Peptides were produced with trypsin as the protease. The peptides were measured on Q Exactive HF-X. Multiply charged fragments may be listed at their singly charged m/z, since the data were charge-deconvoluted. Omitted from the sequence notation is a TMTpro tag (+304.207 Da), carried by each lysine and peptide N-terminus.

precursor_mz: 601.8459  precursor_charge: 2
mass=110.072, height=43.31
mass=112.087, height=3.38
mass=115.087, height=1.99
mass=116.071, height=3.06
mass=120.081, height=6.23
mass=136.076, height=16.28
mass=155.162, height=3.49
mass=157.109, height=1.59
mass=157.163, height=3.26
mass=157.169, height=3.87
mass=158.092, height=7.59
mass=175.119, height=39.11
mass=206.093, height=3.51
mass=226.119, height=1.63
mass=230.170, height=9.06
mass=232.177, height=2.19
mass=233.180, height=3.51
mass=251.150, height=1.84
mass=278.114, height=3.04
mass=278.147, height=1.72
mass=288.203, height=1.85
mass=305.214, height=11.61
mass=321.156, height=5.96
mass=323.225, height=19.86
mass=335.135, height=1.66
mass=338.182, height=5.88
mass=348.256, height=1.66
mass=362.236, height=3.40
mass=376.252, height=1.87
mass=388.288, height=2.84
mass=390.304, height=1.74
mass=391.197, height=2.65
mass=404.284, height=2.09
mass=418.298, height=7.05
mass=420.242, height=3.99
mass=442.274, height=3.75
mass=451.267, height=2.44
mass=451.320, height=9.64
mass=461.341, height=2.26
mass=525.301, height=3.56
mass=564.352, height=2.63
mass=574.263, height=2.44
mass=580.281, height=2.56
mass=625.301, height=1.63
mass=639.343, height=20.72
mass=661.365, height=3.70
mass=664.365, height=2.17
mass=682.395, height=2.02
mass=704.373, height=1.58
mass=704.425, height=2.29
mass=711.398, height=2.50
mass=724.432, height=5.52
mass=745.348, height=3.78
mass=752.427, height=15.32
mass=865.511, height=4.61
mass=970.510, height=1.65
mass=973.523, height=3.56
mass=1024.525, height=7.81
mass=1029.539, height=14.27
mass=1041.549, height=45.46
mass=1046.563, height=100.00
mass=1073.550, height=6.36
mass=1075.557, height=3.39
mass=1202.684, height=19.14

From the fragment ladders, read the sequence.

Precursor record: m/z 601.8459 | charge 2+ | neutral mass 1201.677 Da.

The y series is read from the C-terminus and starts from water plus a proton (19.018):
y1 175.119: +156.101 = R
y2 338.182: +163.063 = Y
y3 451.267: +113.085 = L/I
y4 564.352: +113.085 = L/I
Subtract the last y ion from the whole peptide (MH+): 638.33 = residues left unassigned

Start at 1.007 (a proton) and follow the b series from the N-terminus:
b1 362.236: +361.229 = G with the terminal +304.21
b2 525.301: +163.065 = Y
b3 639.343: +114.042 = N
b4 752.427: +113.084 = L/I
b5 865.511: +113.084 = L/I
The gap from the last b ion to the whole peptide (MH+, less water) is 319.16, which corresponds to tentatively R + Y, order unknown

Peptide match GYNLIYR; calc. mass 1201.678 Da. The ladders do not distinguish L from I.

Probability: 99%
Matched peaks: y1 at 175.119 | b3 at 639.343 | precursor at 1202.684 | imm(Y) at 136.076 | b4 at 752.427 | tag ion at 305.214 | y1-NH3 at 158.092 | y2-NH3 at 321.156 | y2 at 338.182 | a4 at 724.432 | b5 at 865.511 | y5-NH3 at 661.365 | b2 at 525.301 | b1 at 362.236 | imm(R-NH3) at 112.087 | internal YNL at 391.197 | y4 at 564.352 | y3 at 451.267 | y1-H2O at 157.109